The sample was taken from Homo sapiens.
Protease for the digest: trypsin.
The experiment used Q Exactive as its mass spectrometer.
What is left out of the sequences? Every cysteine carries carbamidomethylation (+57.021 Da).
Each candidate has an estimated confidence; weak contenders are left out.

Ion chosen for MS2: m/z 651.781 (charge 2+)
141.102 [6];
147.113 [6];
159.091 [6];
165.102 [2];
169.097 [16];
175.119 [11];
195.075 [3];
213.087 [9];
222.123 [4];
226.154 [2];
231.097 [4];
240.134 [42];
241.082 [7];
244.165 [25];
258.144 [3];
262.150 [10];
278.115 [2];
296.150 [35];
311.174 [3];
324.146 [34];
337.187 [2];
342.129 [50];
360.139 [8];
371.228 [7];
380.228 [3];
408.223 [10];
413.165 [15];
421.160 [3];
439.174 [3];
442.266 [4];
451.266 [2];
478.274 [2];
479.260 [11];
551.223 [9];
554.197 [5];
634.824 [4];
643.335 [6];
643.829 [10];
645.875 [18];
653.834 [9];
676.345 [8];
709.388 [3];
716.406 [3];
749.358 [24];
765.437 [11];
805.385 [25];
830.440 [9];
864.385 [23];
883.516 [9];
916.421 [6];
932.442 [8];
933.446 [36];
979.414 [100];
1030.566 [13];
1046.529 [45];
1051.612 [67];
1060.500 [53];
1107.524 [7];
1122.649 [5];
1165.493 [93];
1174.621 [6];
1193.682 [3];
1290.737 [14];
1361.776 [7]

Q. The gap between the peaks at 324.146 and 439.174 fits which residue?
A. Subtraction gives 115.028, which matches the residue mass of aspartate (D) (115.027).

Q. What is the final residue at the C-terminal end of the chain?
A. R, arginine.

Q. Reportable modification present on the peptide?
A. No modifications to list.

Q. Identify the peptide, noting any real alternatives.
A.
1. HWDDVVCESR [99%]

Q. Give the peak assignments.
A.
| m/z | ion |
|---|---|
| 159.091 | imm. W |
| 175.119 | y1 |
| 262.150 | y2 |
| 296.150 | a2 |
| 324.146 | b2 |
| 421.160 | b3-H2O |
| 439.174 | b3 |
| 551.223 | y4 |
| 554.197 | b4 |
| 749.358 | y6 |
| 864.385 | y7 |
| 979.414 | y8 |
| 1165.493 | y9 |

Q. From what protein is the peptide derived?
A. Laminin subunit beta-2 (LAMB2, P55268), residues 196 to 205.

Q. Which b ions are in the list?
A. b2, b3 and b4.

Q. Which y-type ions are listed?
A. y1, y2, y4, y6, y7, y8 and y9.

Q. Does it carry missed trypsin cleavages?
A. Zero.